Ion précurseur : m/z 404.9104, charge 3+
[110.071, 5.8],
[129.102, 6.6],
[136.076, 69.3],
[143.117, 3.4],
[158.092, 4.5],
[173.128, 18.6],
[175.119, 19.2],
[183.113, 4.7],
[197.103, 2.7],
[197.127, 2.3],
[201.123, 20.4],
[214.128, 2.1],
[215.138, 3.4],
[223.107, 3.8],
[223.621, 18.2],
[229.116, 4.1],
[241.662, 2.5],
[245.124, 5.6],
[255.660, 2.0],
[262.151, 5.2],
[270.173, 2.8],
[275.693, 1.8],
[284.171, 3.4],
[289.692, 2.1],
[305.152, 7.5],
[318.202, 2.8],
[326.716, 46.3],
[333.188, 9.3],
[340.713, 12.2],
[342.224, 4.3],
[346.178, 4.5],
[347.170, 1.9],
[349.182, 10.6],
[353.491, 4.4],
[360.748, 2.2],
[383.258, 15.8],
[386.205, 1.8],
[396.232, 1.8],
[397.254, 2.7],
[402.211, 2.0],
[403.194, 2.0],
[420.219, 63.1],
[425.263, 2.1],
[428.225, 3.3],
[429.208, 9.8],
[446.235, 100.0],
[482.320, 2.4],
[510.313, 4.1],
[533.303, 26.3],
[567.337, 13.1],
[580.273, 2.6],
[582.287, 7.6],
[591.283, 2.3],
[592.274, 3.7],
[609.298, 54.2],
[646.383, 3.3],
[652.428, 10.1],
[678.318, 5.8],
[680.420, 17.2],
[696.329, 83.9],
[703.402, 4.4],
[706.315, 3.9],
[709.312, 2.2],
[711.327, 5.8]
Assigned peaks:
175.119	y1 +R
262.151	y2 +S
333.188	y3 +A
420.219	y4 +S
533.303	y5 +I
646.383	y6 +L
703.402	y7 +G
214.128	b2 +GR
342.224	b3 +K
510.313	b5 +PA
255.660	b5^2+
567.337	b6 +G
284.171	b6^2+
680.420	b7 +L
340.713	b7^2+
397.254	b8^2+ +I
158.092	y1-NH3
245.124	y2-NH3
402.211	y4-H2O
403.194	y4-NH3
197.103	b2-NH3
482.320	a5
652.428	a7
Putative peptide: GRKPAGLISASR (0.99)
Mods: none
Monoisotopic mass: 1211.7099 Da
Precursor error: -0.4 ppm
Explained intensity: 28%
Protein match: Histone H1t (H1-6, P22492)
Residues: 26-37
Species: Homo sapiens
Neutral mass: 1211.709 Da

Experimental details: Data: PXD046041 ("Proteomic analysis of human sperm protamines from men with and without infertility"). The sample was taken from Homo sapiens. Recorded for this sample: material: sperm; extract: acid-extracted protamines, gel bands of protamine 1 and 2. Proteins were proteolysed with trypsin. Tandem mass spectra were obtained on Orbitrap Fusion Lumos.